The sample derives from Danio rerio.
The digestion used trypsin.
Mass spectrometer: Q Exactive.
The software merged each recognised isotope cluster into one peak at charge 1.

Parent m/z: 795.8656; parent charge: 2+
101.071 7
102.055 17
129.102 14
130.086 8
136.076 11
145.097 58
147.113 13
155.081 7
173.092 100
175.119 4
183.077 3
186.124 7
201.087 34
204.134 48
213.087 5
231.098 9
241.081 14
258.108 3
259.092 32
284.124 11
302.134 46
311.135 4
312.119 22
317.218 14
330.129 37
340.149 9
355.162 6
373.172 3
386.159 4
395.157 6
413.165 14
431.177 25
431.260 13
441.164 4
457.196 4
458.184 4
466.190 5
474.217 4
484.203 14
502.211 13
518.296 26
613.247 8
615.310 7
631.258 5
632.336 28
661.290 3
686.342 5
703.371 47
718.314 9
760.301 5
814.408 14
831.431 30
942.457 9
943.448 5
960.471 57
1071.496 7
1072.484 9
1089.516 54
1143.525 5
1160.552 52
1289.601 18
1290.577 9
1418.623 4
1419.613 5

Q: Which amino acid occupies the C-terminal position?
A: Lysine (K).

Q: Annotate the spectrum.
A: 101.071 imm Q, 102.055 imm E, 129.102 y1-H2O, 130.086 y1-NH3, 145.097 a2, 147.113 y1, 155.081 b2-H2O, 173.092 b2, 183.077 internal AE-H2O, 186.124 y2-H2O, 201.087 internal AE, 204.134 y2, 231.098 internal EE-CO, 241.081 internal EE-H2O, 258.108 internal EQ, 259.092 internal EE, 284.124 b3-H2O, 302.134 b3, 312.119 internal AEE-H2O, 317.218 y3, 330.129 internal AEE, 413.165 b4-H2O, 431.177 b4, 431.260 y4, 474.217 a5, 484.203 b5-H2O, 502.211 b5, 518.296 y5, 613.247 b6-H2O, 615.310 y6-NH3, 631.258 b6, 632.336 y6, 686.342 y7-NH3, 703.371 y7, 760.301 b7, 814.408 y8-NH3, 831.431 y8, 942.457 y9-H2O, 943.448 y9-NH3, 960.471 y9, 1071.496 y10-H2O, 1072.484 y10-NH3, 1089.516 y10, 1143.525 y11-NH3, 1160.552 y11, 1289.601 y12

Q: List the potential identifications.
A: TAEEAEEQANSNLGK (0.99)

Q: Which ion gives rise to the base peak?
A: The signal at m/z 173.092 corresponds to b2, namely the first 2 residues (TA), charge 1+.

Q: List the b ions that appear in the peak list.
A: b2, b3, b4, b5, b6 and b7.